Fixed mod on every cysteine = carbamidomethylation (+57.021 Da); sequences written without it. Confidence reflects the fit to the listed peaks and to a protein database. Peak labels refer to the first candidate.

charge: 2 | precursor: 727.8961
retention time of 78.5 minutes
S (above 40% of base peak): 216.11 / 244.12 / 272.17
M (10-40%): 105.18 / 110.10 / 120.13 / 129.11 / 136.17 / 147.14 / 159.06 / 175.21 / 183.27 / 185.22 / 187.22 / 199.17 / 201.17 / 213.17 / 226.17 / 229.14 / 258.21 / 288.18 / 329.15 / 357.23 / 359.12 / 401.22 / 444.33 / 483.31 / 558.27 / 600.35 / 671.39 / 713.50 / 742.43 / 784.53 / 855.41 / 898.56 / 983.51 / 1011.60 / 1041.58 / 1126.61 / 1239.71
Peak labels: y1 = 147.14, y2 = 244.12, y3 = 357.23, y5 = 600.35, y6 = 713.50, y7 = 784.53, y8 = 898.56, y9 = 1011.60, y10 = 1126.61, y11 = 1239.71, b2 = 216.11, b3 = 329.15, b4 = 444.33, b6 = 671.39, b7 = 742.43, b8 = 855.41, y1-H2O = 129.11, y2-H2O = 226.17, b2-NH3 = 199.17
Top hit: SQLDLNALNELPK [99%]
Calculated mass: 1453.7777 Da
Mass error: -0.0 ppm
Bond coverage: 10 of 12
Measured neutral mass: 1453.778 Da

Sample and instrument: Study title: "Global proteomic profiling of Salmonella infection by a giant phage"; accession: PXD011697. The study asks whether mass spectrometry can characterise the proteome of the giant Salmonella phage SPN3US during liquid infection of Salmonella Typhimurium. Cultures were infected with phage or mock-infected with buffer and sampled at several time points after infection. Whole-cell proteins were separated by SDS-PAGE and each lane was cut into slices for LC-MS/MS. Recorded for this sample: organism: Salmonella enterica serovar Typhimurium; material: cells; medium: M9CA medium with glucose. Protease: trypsin. Instrument | Orbitrap Fusion Lumos. Fragments were measured at unit resolution, so match them within 0.5 m/z.